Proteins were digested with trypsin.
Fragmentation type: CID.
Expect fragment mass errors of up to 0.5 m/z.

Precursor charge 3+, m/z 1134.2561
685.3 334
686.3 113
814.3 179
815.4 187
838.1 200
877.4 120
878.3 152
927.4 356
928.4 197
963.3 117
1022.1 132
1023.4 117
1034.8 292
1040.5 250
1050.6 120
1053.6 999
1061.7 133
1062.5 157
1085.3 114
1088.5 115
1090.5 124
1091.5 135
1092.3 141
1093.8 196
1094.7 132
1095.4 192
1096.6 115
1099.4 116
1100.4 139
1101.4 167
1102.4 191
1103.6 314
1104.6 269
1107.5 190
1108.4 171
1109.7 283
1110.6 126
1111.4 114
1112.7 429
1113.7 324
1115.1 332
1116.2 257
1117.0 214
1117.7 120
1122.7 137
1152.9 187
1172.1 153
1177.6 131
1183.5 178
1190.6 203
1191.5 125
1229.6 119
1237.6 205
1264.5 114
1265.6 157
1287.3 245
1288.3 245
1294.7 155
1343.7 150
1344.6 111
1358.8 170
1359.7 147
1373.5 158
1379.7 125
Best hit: EGISQEALH(+57.02)TQMLTAVQEISHLIEPLASAAR
Assignment confidence: unlikely, 15%
Not ruled out: EGISQEALHTQM(+57.02)LTAVQEISHLIEPLASAAR (unlikely, 15%); EGISQEALHTQMLTAVQE(+57.02)ISHLIEPLASAAR (unlikely, 5%)
Too few site-determining ions to place the modification firmly.
Annotation for the first candidate:
685.3 334 y7
686.3 113 y7 isotope
814.3 179 y8
815.4 187 n/a
838.1 200 n/a
877.4 120 n/a
878.3 152 n/a
927.4 356 y9
928.4 197 y9 isotope
963.3 117 n/a
1022.1 132 n/a
1023.4 117 n/a
1034.8 292 n/a
1040.5 250 y10
1050.6 120 n/a
1053.6 999 n/a
1061.7 133 n/a
1062.5 157 n/a
1085.3 114 n/a
1088.5 115 n/a
1090.5 124 n/a
1091.5 135 n/a
1092.3 141 n/a
1093.8 196 n/a
1094.7 132 n/a
1095.4 192 n/a
1096.6 115 n/a
1099.4 116 n/a
1100.4 139 n/a
1101.4 167 n/a
1102.4 191 n/a
1103.6 314 b20-H2O++
1104.6 269 n/a
1107.5 190 n/a
1108.4 171 n/a
1109.7 283 n/a
1110.6 126 n/a
1111.4 114 n/a
1112.7 429 b20++
1113.7 324 n/a
1115.1 332 n/a
1116.2 257 n/a
1117.0 214 n/a
1117.7 120 n/a
1122.7 137 n/a
1152.9 187 n/a
1172.1 153 n/a
1177.6 131 y11
1183.5 178 n/a
1190.6 203 n/a
1191.5 125 n/a
1229.6 119 n/a
1237.6 205 b22++
1264.5 114 y12
1265.6 157 n/a
1287.3 245 y23++
1288.3 245 n/a
1294.7 155 n/a
1343.7 150 y24++
1344.6 111 n/a
1358.8 170 b24++
1359.7 147 n/a
1373.5 158 n/a
1379.7 125 n/a